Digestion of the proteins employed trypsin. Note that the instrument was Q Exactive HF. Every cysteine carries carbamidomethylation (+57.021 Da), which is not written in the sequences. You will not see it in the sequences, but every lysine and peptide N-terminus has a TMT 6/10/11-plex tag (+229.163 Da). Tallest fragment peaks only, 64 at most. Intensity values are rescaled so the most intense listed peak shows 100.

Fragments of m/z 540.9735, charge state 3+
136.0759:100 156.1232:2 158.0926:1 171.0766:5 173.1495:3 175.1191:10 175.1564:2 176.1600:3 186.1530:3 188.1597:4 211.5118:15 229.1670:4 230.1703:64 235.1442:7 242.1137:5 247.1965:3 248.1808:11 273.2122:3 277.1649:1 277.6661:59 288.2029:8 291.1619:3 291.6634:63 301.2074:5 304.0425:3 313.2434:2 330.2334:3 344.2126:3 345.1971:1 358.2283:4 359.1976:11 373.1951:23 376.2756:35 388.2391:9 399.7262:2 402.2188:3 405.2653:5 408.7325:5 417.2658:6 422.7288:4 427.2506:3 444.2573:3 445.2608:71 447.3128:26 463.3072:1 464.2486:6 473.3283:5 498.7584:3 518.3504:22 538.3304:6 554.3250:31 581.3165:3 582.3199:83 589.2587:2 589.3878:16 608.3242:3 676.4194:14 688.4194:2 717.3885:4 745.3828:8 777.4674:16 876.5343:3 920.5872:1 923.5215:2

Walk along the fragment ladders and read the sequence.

With a charge of 3+, the precursor at m/z 540.9735 amounts to 1619.899 Da as a neutral molecule.

Start at 19.018 (water plus a proton) and follow the y series from the C-terminus:
y1 376.2756: +357.2578 = K(+229.16)
y2 447.3128: +71.0372 = A
y3 518.3504: +71.0376 = A
y4 589.3878: +71.0374 = A
y5 676.4194: +87.0316 = S
y6 777.4674: +101.0480 = T
y7 876.5343: +99.0669 = V
Gap from the last y ion to MH+: 744.37 = a gap that this step does not resolve

b series, reading in from the N-terminus, initial value a proton (1.007):
b1 301.2074: +300.2001 = A with the terminal +229.16
b2 388.2391: +87.0317 = S
b3 445.2608: +57.0217 = G
b4 582.3199: +137.0591 = H
b5 745.3828: +163.0629 = Y

The spectrum is assigned to ASGHYVTSAAAK, calculated mass 1619.904 Da.

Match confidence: confident, 99%
Fragment matches: y1+ = 376.2756, y2+ = 447.3128, y3+ = 518.3504, y4+ = 589.3878, y5+ = 676.4194, y6+ = 777.4674, y7+ = 876.5343, b1+ = 301.2074, b2+ = 388.2391, b3+ = 445.2608, b4+ = 582.3199, b4++ = 291.6634, b5+ = 745.3828, b5++ = 373.1951, b6++ = 422.7288, b3-H2O+ = 427.2506, b7-H2O++ = 464.2486, a1+ = 273.2122, a3+ = 417.2658, a4+ = 554.3250, a5+ = 717.3885, imm. Y = 136.0759, intact tag = 230.1703